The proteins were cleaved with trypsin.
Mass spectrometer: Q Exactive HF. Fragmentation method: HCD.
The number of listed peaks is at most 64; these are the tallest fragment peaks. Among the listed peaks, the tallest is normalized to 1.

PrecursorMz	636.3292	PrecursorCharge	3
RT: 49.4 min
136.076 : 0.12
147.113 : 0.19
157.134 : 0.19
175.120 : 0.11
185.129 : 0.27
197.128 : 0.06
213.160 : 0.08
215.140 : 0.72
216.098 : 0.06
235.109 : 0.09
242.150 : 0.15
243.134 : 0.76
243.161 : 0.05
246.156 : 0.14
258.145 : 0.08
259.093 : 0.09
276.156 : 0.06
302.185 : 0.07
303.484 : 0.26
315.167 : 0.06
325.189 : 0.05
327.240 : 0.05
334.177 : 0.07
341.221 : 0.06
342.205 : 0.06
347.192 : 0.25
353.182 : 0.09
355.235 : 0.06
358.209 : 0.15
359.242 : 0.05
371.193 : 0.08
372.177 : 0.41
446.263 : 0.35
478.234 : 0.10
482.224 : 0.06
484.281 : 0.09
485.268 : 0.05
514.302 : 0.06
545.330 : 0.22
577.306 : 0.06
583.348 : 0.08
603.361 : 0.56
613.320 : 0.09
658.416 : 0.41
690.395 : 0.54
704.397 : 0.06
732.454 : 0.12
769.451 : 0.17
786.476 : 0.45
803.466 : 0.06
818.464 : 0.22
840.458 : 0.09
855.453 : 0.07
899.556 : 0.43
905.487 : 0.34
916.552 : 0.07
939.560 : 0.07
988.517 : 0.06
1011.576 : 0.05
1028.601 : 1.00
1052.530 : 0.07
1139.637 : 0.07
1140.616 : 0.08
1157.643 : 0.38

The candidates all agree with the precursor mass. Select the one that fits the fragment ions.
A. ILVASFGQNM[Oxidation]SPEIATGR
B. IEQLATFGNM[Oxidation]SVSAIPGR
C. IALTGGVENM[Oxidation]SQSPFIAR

Answer: C, IALTGGVENM[Oxidation]SQSPFIAR.

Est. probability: 99%
Marked peaks: 157.134 is a(2)+, 175.120 is y(1)+, 185.129 is b(2)+, 216.098 is int(TGG), 246.156 is y(2)+, 302.185 is y(5)++, 315.167 is int(TGGV), 359.242 is y(3)+, 603.361 is y(5)+, 690.395 is y(6)+, 818.464 is y(7)+, 855.453 is b(9)+, 905.487 is y(8)+, 988.517 is y(9)-CH4SO+, 1052.530 is y(9)+
Probable second peptide in the scan: IEELQLVVAEK (2+), giving 147.113 is y(1)+, 243.134 is b(2)+, 276.156 is y(2)+, 347.192 is y(3)+, 372.177 is b(3)+, 446.263 is y(4)+, 545.330 is y(5)+, 613.320 is b(5)+, 658.416 is y(6)+, 786.476 is y(7)+, 899.556 is y(8)+, 1028.601 is y(9)+, 1157.643 is y(10)+